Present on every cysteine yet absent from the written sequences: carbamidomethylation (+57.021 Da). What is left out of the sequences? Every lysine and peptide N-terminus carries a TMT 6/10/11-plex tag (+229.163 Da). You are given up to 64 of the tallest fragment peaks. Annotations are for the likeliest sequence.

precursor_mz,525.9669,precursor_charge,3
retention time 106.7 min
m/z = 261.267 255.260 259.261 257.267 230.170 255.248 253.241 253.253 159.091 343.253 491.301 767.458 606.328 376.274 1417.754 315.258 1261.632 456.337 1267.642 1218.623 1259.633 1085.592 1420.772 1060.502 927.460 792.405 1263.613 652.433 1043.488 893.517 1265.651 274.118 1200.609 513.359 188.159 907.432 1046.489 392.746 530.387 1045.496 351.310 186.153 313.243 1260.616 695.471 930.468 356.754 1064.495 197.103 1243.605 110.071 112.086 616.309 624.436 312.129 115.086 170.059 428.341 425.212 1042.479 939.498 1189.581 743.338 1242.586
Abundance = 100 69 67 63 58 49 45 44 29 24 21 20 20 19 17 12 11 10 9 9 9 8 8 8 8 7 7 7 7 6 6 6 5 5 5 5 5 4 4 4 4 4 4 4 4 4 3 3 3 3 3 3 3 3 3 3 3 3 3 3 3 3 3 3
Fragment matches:
230.170 cleaved tag
159.091 imm(W)
343.253 b1+
491.301 y2+
767.458 b5-NH3+
606.328 y3+
376.274 y1+
315.258 a1+
456.337 b2+
1085.592 b7+
792.405 y4+
652.433 b4-NH3+
1200.609 b8+
513.359 b3+
907.432 y5+
392.746 b5++
112.086 imm(R-NH3)
428.341 a2+
Sequence: LIGRDWDDK
Estimated confidence: firm
PTMs: only the fixed ones
Theoretical neutral mass: 1574.8822 Da
Explained intensity: 29%
Backbone bonds with an ion: 8 of 8
Measured neutral mass: 1574.879 Da
Order not fixed by the main ion series: none

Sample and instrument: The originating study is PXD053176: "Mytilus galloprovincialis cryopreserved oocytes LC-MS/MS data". Material from Mytilus galloprovincialis was analysed. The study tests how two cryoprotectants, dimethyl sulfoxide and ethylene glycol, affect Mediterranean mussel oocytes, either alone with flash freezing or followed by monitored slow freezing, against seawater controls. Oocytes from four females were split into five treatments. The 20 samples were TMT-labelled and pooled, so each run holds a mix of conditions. Conditions of this sample: material: oocytes; multiplexed conditions: seawater control, DMSO 1.5 M, ethylene glycol 1.5 M, each cryoprotectant with flash freezing or monitored slow freezing; fraction: 5. Enzyme: trypsin. Source instrument: LTQ Orbitrap Elite.